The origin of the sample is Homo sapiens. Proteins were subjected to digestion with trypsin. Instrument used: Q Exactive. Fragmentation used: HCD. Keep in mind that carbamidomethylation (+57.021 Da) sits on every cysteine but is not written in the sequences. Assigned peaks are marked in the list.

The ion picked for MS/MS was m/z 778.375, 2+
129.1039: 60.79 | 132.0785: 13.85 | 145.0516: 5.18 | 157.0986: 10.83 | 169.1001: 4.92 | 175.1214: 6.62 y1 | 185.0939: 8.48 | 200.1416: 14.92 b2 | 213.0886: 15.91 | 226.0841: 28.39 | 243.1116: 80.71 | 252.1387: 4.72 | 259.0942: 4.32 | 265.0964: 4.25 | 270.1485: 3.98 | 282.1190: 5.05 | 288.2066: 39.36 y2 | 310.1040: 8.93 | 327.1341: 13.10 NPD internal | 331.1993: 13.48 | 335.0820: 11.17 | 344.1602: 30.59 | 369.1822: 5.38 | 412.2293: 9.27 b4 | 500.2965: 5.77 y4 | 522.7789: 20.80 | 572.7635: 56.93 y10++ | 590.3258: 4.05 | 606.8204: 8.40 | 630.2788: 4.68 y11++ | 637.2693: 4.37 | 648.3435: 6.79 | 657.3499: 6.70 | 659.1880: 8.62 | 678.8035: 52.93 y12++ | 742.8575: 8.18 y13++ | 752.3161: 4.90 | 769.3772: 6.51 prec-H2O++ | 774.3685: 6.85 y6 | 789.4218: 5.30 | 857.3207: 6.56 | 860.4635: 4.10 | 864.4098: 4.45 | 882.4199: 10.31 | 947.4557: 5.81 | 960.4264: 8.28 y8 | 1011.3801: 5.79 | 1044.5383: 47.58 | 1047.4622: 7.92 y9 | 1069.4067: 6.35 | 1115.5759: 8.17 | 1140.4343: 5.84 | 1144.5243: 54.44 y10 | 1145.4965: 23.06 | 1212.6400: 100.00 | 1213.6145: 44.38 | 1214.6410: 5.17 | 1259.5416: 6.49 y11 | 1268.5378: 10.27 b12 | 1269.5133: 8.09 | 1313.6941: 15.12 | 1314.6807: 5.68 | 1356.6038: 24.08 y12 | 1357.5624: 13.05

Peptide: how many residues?
14 residues in total.

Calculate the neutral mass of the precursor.
Computed: 1554.735 Da. Method: (m/z − 1.00728) × 2.

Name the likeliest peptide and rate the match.
AKPDPSGECNPDLR
ID confidence: 99%

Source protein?
Histone-binding protein RBBP7 (RBBP7, Q16576), residues 158 to 171.

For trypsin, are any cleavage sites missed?
None.